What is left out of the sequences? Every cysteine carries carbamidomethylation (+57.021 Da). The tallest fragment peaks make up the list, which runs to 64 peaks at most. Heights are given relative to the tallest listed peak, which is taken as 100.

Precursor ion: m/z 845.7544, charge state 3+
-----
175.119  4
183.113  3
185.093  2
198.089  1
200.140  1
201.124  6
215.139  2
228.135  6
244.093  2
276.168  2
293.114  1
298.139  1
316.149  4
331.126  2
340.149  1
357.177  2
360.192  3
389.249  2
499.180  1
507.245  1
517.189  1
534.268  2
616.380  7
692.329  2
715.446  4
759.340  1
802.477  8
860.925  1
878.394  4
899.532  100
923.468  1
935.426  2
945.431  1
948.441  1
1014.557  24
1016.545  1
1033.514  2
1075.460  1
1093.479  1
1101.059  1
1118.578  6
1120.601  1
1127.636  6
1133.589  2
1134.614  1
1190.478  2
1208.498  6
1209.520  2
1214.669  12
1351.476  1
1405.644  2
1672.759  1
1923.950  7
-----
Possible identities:
1. ITYEGQGEGSADISLDPSVNLITR, probability 0.99
Modifications: none; Molecular formula: C108H175N29O41; Mass error: -3.4 ppm; Explained intensity: 84%; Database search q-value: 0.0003; Neutral mass: 2534.241 Da; Residues whose order the peaks leave open: I1-T2, Y3-E4, G5-Q6, G7-E8, S10-A11, N20-L21
Peak identities: y(1) (175.119), int(IS-H2O) (183.113), int(PS) (185.093), int(NL-CO) (200.140), int(IS) (201.124), b(2) (215.139), int(NL) (228.135), int(GEG) (244.093), y(2) (276.168), int(YE) (293.114), int(DIS-H2O) (298.139), int(DIS) (316.149), int(GEGS) (331.126), b(3)-H2O (360.192), y(3) (389.249), b(4) (507.245), y(5) (616.380), b(6) (692.329), y(6) (715.446), y(7) (802.477), b(8) (878.394), y(8) (899.532), b(9) (935.426), y(9) (1014.557), b(11)-H2O (1075.460), b(11) (1093.479), y(10) (1127.636), b(12)-H2O (1190.478), b(12) (1208.498), y(11) (1214.669)

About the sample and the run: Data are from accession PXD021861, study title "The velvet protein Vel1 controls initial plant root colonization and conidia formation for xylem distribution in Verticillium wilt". The sample under study is from Verticillium dahliae JR2. Recorded for this sample: strain: JR2; material: mycelium; medium: potato dextrose medium; time: 72 h growth; extract: GFP-Trap affinity pull-down. Protease used: trypsin. The peptides were measured on Q Exactive HF. Where isotope peaks gave a fragment's charge, it was converted to its singly charged m/z.